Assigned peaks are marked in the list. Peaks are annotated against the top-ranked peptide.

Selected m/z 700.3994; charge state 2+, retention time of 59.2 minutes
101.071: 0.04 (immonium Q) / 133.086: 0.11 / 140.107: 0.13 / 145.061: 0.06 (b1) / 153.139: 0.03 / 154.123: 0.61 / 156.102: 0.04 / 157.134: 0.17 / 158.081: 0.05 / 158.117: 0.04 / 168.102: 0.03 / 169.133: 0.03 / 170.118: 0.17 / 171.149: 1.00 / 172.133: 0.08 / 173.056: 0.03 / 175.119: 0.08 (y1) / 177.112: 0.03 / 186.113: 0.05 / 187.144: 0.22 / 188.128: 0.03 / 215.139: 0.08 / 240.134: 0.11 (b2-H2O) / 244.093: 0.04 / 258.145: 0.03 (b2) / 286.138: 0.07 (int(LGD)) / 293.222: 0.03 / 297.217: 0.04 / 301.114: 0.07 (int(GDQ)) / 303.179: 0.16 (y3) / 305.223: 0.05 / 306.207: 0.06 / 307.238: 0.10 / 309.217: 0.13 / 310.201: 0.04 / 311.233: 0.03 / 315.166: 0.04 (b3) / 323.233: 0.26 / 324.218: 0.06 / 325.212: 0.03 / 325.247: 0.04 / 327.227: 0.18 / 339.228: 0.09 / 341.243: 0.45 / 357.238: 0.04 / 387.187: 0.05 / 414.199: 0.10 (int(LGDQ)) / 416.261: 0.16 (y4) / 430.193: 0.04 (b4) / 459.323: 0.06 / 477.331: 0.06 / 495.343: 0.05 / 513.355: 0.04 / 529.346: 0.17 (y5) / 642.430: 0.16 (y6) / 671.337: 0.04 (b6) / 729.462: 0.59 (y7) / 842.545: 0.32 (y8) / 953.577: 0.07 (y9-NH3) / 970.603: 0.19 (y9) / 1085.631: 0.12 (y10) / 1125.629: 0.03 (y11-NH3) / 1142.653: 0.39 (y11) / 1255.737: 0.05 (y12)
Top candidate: [Carbamyl]-TLGDQLSLLLGAR, strong
Chemical formula: C60H106N18O20; Monoisotopic mass: 1398.7831 Da; Error: +0.8 ppm; Intensity explained: 39%; Backbone bonds with an ion: 11 of 12; Neutral mass: 1398.784 Da

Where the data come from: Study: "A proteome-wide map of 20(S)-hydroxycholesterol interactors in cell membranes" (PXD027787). This one is from Mus musculus. Sample conditions: strain: NIH3T3; material: cell lysate; extract: biotinylated 20(S)-hydroxycholesterol probe pulldown. The peptides come from proteins digested with trypsin. The method of fragmentation was HCD.